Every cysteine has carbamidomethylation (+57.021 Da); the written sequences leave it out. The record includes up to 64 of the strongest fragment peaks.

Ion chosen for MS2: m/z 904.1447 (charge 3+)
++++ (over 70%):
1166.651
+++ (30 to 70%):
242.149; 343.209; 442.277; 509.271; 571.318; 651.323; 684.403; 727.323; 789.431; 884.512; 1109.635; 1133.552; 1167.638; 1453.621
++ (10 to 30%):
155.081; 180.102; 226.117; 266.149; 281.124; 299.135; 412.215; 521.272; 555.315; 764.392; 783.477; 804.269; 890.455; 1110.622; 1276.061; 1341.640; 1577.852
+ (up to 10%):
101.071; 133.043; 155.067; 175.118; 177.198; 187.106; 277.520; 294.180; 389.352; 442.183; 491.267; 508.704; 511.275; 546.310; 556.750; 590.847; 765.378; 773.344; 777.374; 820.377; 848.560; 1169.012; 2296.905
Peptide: ATAPPAPSAPNSAPSNLGPQTVLEVPAR, good, 90%
Mods: none
Formula: C118H192N34O39
Calculated monoisotopic mass: 2709.4086 Da
Matched intensity: 64%
Source protein: Transmembrane protein C16orf54 (C16orf54, Q6UWD8)
Location: 121-148
Residues whose order the peaks leave open: A1-A6, P7-A9, P10-A13, P14-L17, P19-Q20, P26-A27
Peaks accounted for:
y1 175.118
y3 343.209
y4 442.277
y5 571.318
y6 684.403
y7 783.477
y8 884.512
y10 1109.635
y10++ 555.315
y11 1166.651
y15 1577.852
y15++ 789.431
b6 509.271
b9 764.392
b13 1133.552
y10-H2O++ 546.310
b2-H2O 155.081
b3-H2O 226.117
b6-H2O 491.267
internal APP 266.149
internal PNS-H2O 281.124
internal PNS 299.135
internal PSNL 412.215
internal PPAPSA 521.272
Imm-Q 101.071

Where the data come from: Sampled organism(s): Homo sapiens. The sample: fraction: 07. Digestion of the proteins employed trypsin. Acquired with HCD fragmentation.